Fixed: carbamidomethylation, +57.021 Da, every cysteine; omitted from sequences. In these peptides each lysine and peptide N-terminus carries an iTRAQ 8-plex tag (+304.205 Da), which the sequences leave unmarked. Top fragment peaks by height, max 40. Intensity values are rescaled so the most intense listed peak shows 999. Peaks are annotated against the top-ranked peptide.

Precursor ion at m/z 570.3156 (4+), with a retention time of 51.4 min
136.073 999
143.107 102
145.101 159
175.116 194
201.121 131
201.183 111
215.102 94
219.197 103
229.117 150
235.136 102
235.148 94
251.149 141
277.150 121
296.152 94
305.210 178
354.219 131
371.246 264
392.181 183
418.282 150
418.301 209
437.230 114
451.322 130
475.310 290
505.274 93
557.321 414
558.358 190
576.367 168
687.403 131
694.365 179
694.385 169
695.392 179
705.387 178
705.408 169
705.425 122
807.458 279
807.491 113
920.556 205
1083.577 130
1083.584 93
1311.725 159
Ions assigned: 175.12 y1 +R; 371.25 y3 +PV; 557.32 y4 +W; 694.39 y5 +H; 807.46 y6 +I; 920.56 y7 +L; 1311.73 y10 +DLY; 418.30 b1 +L; 475.31 b2 +G; 576.37 b3 +T; 705.41 b4 +E; 354.22 y3-NH3; 558.36 b3-H2O; 687.40 b4-H2O; 215.10 internal VD; 229.12 internal DL; 251.15 internal IH; 392.18 internal EYV; 437.23 internal IHW; 136.07 immonium Y
Candidate: LGTEYVDLYLIHWPVR 99%
Modified residues: only the fixed ones; Formula: C102[13C]7H164N25[15N]O27; Theoretical neutral mass: 2277.2464 Da; Explained intensity: 64%; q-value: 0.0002

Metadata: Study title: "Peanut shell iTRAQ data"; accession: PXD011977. The sample analysed here came from Arachis hypogaea. The sample: run type: fraction series; material: shell; extract: high-pH reversed-phase peptide fraction; itraq channels: mixed treatment conditions. Proteolytic enzyme: trypsin. MS instrument: TripleTOF 5600.